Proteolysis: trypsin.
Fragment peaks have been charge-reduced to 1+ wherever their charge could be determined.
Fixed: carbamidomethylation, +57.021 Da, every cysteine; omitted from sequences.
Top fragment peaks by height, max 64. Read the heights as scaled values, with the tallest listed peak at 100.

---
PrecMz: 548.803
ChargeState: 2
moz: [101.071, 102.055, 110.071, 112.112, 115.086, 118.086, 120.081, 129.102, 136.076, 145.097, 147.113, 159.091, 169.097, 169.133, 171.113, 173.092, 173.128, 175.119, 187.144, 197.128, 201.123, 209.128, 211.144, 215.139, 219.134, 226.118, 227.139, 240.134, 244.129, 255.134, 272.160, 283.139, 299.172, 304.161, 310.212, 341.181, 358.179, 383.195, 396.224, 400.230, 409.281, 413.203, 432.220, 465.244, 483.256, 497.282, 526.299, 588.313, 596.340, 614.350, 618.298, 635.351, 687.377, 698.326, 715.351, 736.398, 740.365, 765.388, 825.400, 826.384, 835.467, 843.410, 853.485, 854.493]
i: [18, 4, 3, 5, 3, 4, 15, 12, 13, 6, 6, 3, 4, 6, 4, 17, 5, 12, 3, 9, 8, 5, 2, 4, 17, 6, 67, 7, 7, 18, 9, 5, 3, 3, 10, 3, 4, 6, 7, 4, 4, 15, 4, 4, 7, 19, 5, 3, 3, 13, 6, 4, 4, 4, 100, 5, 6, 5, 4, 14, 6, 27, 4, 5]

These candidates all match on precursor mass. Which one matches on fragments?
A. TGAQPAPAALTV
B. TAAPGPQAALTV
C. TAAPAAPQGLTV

TAAPAAPQGLTV (C).

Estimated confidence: 99%
Fragment annotation: 101.071 (immonium Q) | 173.092 (b2) | 219.134 (y2) | 614.350 (y6) | 201.123 (y2-H2O) | 244.129 (b3) | 483.256 (b6) | 835.467 (y9-H2O) | 145.097 (a2) | 226.118 (b3-H2O) | 765.388 (b9) | 465.244 (b6-H2O) | 118.086 (y1) | 853.485 (y9) | 596.340 (y6-H2O) | 341.181 (b4)